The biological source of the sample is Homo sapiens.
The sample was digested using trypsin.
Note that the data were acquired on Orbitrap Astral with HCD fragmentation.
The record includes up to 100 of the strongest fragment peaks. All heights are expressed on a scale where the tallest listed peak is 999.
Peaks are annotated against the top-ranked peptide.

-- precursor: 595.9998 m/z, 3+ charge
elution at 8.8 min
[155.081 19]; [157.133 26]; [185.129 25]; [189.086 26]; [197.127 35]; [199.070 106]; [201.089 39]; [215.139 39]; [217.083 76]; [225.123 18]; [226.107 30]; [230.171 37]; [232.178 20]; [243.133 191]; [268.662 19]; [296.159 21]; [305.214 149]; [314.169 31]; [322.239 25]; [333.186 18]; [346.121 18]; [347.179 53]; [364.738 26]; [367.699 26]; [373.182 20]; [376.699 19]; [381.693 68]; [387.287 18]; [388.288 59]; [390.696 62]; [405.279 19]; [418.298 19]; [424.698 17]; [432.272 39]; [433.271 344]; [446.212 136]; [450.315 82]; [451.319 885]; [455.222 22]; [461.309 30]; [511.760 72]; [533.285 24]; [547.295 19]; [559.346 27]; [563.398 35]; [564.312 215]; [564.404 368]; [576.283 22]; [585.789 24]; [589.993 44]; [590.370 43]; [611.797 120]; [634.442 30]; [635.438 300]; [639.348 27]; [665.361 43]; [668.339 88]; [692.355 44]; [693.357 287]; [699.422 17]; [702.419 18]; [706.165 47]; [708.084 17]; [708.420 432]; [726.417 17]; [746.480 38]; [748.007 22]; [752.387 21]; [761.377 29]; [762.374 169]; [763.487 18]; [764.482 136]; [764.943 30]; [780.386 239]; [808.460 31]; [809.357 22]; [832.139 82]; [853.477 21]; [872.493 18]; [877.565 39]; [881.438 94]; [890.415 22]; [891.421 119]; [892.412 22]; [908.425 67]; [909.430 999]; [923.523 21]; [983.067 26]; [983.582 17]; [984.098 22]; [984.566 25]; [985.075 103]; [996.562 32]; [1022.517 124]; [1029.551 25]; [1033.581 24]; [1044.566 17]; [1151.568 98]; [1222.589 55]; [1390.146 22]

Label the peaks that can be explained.
y1 +K[TMTpro] 451.319
y2 +L 564.404
y3 +A 635.438
y4 +E 764.482
y5 +L 877.565
b1 +[TMTpro]-Q 433.271
b2 +M 564.312
b3 +E 693.357
b4 +S 780.386
b5 +E 909.430
b6 +L 1022.517
b7 +E 1151.568
b8 +A 1222.589
y4-H2O 746.480
b4-H2O 762.374
b5-H2O 891.421
b5-NH3 892.412
a1 405.279
a3 665.361
a4 752.387
a5 881.438
p-H2O^3 589.993
internal AL-CO 157.133
internal AL 185.129
internal ES-CO 189.086
internal ES-H2O 199.070
internal EL-CO 215.139
internal ES 217.083
internal EL-H2O 225.123
internal EL 243.133
internal LEA-H2O 296.159
internal LEA 314.169
internal ESE 346.121
tag ion 305.214

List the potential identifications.
[TMTpro]-QMESELEALK[TMTpro], 0.99